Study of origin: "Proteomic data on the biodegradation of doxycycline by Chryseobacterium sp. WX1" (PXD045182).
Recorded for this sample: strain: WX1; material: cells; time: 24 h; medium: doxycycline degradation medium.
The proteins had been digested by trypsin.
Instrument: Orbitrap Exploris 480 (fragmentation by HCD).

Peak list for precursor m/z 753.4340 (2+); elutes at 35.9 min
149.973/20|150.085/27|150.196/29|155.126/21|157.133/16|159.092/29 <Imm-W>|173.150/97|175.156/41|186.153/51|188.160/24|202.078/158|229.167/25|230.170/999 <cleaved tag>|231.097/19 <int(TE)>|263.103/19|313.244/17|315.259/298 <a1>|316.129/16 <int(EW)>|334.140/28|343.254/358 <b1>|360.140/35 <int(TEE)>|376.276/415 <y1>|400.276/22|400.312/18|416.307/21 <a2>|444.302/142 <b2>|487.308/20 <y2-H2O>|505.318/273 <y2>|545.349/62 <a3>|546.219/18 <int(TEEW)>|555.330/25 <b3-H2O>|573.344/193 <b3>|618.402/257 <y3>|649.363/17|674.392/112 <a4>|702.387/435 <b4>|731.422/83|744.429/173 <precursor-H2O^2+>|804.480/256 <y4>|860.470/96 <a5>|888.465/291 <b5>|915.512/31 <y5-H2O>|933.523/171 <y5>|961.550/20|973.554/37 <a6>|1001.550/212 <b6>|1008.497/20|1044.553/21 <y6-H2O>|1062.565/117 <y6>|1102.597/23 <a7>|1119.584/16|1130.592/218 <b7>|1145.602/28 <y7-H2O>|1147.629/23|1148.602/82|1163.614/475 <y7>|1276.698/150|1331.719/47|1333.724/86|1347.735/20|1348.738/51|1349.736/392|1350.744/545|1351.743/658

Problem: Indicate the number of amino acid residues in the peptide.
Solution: Number of residues: 8.

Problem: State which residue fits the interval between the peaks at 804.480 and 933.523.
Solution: The spacing of 129.043 matches glutamate (E), whose residue mass is 129.043.

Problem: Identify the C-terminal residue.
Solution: Lysine, written K.

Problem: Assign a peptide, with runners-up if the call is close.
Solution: (tmt)-ITEEWLEK(tmt)
Est. probability: 99%

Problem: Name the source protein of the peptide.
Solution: Uncharacterized protein (AOB46_10310, A0A0N0IW40, Chryseobacterium indologenes), residues 55 to 62 (not unique: other genes encoding it, 4).

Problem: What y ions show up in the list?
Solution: y1, y2, y3, y4, y5, y6 and y7.